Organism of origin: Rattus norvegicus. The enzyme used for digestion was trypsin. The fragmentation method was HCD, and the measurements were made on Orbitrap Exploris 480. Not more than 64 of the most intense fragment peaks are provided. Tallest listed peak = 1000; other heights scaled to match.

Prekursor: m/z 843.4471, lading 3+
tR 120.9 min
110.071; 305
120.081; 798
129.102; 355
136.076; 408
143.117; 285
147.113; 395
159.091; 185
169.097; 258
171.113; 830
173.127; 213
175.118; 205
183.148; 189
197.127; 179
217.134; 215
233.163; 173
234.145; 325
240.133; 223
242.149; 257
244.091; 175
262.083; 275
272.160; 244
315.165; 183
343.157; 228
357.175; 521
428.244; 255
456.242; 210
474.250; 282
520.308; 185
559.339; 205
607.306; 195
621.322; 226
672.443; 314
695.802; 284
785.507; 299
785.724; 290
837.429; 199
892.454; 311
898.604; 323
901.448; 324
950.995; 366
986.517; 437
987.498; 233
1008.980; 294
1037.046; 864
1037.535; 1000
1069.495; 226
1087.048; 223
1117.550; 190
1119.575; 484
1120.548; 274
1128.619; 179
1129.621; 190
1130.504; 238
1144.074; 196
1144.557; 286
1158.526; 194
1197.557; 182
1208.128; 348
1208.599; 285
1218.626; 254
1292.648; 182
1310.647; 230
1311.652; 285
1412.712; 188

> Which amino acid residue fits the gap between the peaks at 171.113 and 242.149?
Gap: 71.036 | Match: alanine (A) | Residue mass: 71.037

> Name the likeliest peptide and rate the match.
LGADVTAVEFLGHVGGIGIDMEISK [high]

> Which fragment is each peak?
y1 147.113, y2 234.145, y5 607.306, y8 892.454, y11 1119.575, y12 1218.626, y14 1412.712, y17²⁺ 901.448, y18²⁺ 950.995, y19²⁺ 986.517, y20²⁺ 1037.046, y22²⁺ 1144.074, y24²⁺ 1208.128, b2 171.113, b3 242.149, b4 357.175, b5 456.242, y1-H2O 129.102, y9-H2O 987.498, b13-H2O 1292.648, a2 143.117, prec-H2O³⁺ 837.429, internal GAD 244.091, internal VTA 272.160, immonium H 110.071, immonium F 120.081